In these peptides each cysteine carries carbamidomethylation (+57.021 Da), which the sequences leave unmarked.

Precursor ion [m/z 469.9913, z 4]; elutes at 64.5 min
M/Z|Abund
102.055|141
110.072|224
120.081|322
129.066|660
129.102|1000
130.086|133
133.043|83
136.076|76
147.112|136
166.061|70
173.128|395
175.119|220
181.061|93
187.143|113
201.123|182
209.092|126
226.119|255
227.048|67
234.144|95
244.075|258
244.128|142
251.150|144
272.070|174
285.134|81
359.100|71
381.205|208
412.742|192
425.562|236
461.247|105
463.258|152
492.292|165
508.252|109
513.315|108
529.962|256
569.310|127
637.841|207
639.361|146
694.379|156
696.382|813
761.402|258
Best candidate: ECSIIHFTKPSETLSK
How sure: probable, 90%
Other candidates: nothing close
Mods: only the fixed ones; Error: -2.1 ppm; Intensity explained: 47%; Organism: Mus musculus; Order taken from the database: E1-C2, S3-I4, F7-K9, P10-L14
Assigned peaks:
147.112  y1+
234.144  y2+
761.402  y7+
381.205  y7++
569.310  y10++
637.841  y11++
425.562  y11+++
694.379  y12++
463.258  y12+++
529.962  y14+++
129.102  y1-H2O+
130.086  y1-NH3+
272.070  b2-H2O+
359.100  b3-H2O+
102.055  a1+
110.072  imm. H
120.081  imm. F
133.043  imm. C(cam)

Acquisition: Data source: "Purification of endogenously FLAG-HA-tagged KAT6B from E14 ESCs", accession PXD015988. The sample analysed here came from Mus musculus. Experimental condition: strain: E14 embryonic stem cells; material: nuclear extract; genotype: endogenous N-terminal FLAG-HA-tagged Kat6b; treatment: FLAG affinity purification, bait KAT6B; extract: anti-FLAG pull-down eluate, in-gel trypsin digest. The enzyme used for digestion was trypsin. Data were collected with HCD fragmentation on Orbitrap Fusion Lumos.